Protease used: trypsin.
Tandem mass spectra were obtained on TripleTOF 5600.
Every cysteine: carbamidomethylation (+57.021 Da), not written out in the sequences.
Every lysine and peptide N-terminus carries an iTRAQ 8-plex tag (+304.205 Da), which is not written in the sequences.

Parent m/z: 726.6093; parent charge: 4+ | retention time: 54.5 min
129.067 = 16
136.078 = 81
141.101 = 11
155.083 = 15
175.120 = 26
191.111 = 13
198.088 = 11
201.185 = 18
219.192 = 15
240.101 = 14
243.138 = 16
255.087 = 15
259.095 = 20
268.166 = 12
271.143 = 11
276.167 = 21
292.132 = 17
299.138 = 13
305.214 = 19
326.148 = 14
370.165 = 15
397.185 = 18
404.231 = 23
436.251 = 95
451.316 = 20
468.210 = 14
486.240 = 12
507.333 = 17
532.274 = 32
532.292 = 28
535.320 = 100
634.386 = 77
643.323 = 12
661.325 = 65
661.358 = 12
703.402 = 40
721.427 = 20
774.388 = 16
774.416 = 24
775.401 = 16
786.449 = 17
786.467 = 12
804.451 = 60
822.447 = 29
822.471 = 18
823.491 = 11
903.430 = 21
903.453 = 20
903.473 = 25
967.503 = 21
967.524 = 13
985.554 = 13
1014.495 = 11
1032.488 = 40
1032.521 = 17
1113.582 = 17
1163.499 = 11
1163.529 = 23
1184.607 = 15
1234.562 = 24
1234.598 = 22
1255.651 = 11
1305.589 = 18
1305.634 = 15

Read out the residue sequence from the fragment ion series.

For precursor m/z 726.6093 and charge 4+: neutral mass 2902.408 Da.

y series from the C-terminal end, starting value H2O + H+ (19.018):
y1 175.120: +156.102 = R
y2 276.167: +101.047 = T
y3 404.231: +128.064 = Q
y4 532.292: +128.061 = Q
y5 661.325: +129.033 = E
y6 774.416: +113.091 = L/I
y7 903.453: +129.037 = E
y8 1032.488: +129.035 = E
y9 1163.529: +131.041 = M
y10 1234.562: +71.033 = A
y11 1305.589: +71.027 = A
Final y -> MH+: 1597.83 = a stretch of undetermined residues

b ladder as read from the N-terminus, with a proton (1.007) as the base:
b1 436.251: +435.244 = M with the terminal +304.21
b2 535.320: +99.069 = V
b3 634.386: +99.066 = V
b4 721.427: +87.041 = S
b5 822.471: +101.044 = T
b7 1113.582: +291.111 = a gap (could be Q + Y, in either order)
b8 1184.607: +71.025 = A
b9 1255.651: +71.044 = A

Across the two ladders, b 1255.651 to the complement of y 1305.589: 343.18 = a stretch of undetermined residues

Result: MVVST[291.111]AA[343.18]AAMEELEQQTR, incomplete where a mass is shown. Leu and Ile weigh the same, so both are written L.

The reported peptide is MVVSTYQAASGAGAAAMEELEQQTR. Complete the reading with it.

291.111: YQ, 291.122 by calculation
343.18: SGAGA, 343.149 by calculation
Its calculated mass is 2902.411 Da, and the precursor gives 2902.408.

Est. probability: 0.99
Annotation: 129.067 -> internal GA, 136.078 -> imm Y, 175.120 -> y1, 276.167 -> y2, 305.214 -> intact tag, 404.231 -> y3, 436.251 -> b1, 507.333 -> a2, 532.292 -> y4, 535.320 -> b2, 634.386 -> b3, 643.323 -> y5-H2O, 661.325 -> y5, 703.402 -> b4-H2O, 721.427 -> b4, 774.416 -> y6, 804.451 -> b5-H2O, 822.471 -> b5, 903.453 -> y7, 967.524 -> b6-H2O, 1014.495 -> y8-H2O, 1032.488 -> y8, 1113.582 -> b7, 1163.529 -> y9, 1184.607 -> b8, 1234.562 -> y10, 1234.598 -> y24++, 1255.651 -> b9, 1305.589 -> y11